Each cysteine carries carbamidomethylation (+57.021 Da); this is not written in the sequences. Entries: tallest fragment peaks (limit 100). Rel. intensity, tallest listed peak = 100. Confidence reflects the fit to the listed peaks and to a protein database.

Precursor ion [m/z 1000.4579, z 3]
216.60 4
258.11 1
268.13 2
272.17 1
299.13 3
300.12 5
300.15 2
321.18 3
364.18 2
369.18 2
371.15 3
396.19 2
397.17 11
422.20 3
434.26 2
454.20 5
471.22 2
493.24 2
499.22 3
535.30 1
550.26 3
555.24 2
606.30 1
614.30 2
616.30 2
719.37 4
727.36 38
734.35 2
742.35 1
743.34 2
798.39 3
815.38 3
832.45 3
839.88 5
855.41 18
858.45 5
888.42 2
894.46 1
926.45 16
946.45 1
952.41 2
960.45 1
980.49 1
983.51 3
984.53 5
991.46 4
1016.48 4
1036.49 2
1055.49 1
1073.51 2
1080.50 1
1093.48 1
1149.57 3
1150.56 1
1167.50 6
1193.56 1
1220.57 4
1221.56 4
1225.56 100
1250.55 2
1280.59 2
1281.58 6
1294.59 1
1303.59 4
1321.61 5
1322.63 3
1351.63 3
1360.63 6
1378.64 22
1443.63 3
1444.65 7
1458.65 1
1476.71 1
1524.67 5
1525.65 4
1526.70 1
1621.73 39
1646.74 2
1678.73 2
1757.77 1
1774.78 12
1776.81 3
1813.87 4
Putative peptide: GAP(ox)GPPGPSGPQGFTGPP(ox)GEP(ox)GEAGAP(ox)GPMGPR (prob. 65%)
Neutral mass: 2998.352 Da
Peak labels: y13 at 1225.56; y17 at 1621.73; y7 at 727.36; b16 at 1378.64; y9 at 855.41; y10 at 926.45; b20 at 1774.78; PP(ox)GE internal at 397.17; b16-H2O at 1360.63; y16 at 1524.67; b15 at 1321.61; P(ox)GE internal at 300.12; y18++ at 839.88; b14 at 1220.57; b15-H2O at 1303.59; b12 at 1016.48; P(ox)GEAGA internal at 499.22; y8 at 798.39; P(ox)GEA internal at 371.15; b4 at 299.13; P(ox)GPPG internal at 422.20; b7 at 550.26; b6 at 493.24; TGPP(ox) internal at 369.18; b13 at 1073.51; b5 at 396.19; P(ox)GP internal at 268.13; y18 at 1678.73; y7++ at 364.18; b9 at 734.35; b11 at 888.42; b17-NH3 at 1458.65; GEA internal at 258.11; b20-NH3 at 1757.77; y11 at 1055.49; y2 at 272.17

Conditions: Biological source: Danio rerio. Sample details: material: regenerating mandible tissue. Enzyme: trypsin. Measurements were performed with Q Exactive HF as the instrument. Processing: isotope clusters collapsed and converted to charge 1; other peaks left as measured.